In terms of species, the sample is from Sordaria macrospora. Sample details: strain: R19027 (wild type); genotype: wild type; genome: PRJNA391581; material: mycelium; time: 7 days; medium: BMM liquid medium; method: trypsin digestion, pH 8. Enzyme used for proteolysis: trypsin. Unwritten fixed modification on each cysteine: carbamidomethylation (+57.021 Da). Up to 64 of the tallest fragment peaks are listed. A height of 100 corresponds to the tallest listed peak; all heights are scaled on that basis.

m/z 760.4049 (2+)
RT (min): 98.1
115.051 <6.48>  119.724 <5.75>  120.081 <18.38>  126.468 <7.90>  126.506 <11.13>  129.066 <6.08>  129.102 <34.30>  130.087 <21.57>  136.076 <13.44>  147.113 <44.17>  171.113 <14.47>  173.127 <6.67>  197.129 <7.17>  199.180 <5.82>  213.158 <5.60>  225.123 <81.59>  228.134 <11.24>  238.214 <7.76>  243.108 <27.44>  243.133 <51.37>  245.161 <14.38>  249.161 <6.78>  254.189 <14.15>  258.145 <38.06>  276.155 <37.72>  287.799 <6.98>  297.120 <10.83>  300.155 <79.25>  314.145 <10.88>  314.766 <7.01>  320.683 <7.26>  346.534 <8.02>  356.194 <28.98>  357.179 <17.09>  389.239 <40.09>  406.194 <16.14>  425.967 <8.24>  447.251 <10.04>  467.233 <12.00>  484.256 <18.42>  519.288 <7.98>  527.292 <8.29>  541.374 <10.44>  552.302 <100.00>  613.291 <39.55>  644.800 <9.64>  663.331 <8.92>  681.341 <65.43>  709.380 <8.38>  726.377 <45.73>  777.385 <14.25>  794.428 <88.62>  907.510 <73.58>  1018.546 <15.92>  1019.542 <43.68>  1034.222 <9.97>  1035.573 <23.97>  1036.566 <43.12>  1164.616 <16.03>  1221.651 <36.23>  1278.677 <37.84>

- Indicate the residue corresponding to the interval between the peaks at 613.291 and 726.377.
  The distance between the peaks is 113.086, which fits the residue mass of leucine or isoleucine (L/I), 113.084.

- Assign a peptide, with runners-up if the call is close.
    [+42.0106]-SLGGQQLLEYLEK	0.99

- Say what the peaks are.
  552.302 y4+; 794.428 y6+; 225.123 b2-H2O+; 300.155 b3+; 907.510 y7+; 681.341 y5+; 243.133 b2+; 726.377 b7+; 147.113 y1+; 389.239 y3+; 613.291 b6+; 258.145 y2-H2O+; 276.155 y2+; 129.102 y1-H2O+; 356.194 int. LGGQ; 243.108 int. GGQ; 1035.573 y8+; 130.087 y1-NH3+; 357.179 b4+; 406.194 int. LEY; 1018.546 y8-NH3+; 171.113 int. LG; 136.076 imm. Y; 228.134 int. LGG; 314.145 int. GQQ; 663.331 y5-H2O+; 115.051 int. GG

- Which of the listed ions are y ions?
  y1, y2, y3, y4, y5, y6, y7 and y8.